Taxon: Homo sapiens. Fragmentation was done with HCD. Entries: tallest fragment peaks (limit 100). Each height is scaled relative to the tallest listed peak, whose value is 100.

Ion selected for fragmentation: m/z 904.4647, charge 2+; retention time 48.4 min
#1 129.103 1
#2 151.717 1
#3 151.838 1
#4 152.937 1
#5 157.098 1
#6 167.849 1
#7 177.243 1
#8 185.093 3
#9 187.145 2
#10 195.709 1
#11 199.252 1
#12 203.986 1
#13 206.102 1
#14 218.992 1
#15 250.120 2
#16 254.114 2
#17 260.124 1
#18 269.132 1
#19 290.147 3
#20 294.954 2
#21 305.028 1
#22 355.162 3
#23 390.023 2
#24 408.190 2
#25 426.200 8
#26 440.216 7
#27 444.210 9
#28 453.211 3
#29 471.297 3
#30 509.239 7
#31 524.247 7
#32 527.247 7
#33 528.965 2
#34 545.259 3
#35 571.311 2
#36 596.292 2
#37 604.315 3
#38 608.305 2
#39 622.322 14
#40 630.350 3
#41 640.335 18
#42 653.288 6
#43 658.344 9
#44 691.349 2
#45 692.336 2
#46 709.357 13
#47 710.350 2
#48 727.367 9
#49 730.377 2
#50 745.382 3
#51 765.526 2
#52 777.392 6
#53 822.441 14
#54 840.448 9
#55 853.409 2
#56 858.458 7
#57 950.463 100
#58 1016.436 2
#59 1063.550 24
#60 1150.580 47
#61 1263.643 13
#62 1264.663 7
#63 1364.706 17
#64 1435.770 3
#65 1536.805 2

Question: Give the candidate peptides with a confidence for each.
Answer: SPSTATLSLPSLEAYRD (99%)

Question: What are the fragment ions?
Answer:
950.46: y8
1150.58: y10
1063.55: y9
640.34: b7-H2O
1364.71: y12
840.45: b9-H2O
727.37: b8-H2O
444.21: b5
658.34: b7
426.20: b5-H2O
858.46: b9
524.25: y4
527.25: b6-H2O
653.29: y5
545.26: b6
355.16: b4-H2O
290.15: y2
1435.77: y13
453.21: y3
630.35: a7
745.38: b8
185.09: b2
571.31: int. PSTATL
1536.81: y14
853.41: y7
254.11: b3-H2O
260.12: int. STA
157.10: a2

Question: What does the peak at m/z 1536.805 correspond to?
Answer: At m/z 1536.805: y14, corresponding to the last 14 residues (TATLSLPSLEAYRD), charge 1+.

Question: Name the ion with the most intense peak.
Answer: Identity of m/z 950.463: y8 - the last 8 residues (PSLEAYRD), charge 1+.

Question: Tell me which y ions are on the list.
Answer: y2, y3, y4, y5, y7, y8, y9, y10, y12, y13 and y14.

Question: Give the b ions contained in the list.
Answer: b2, b5, b6, b7, b8 and b9.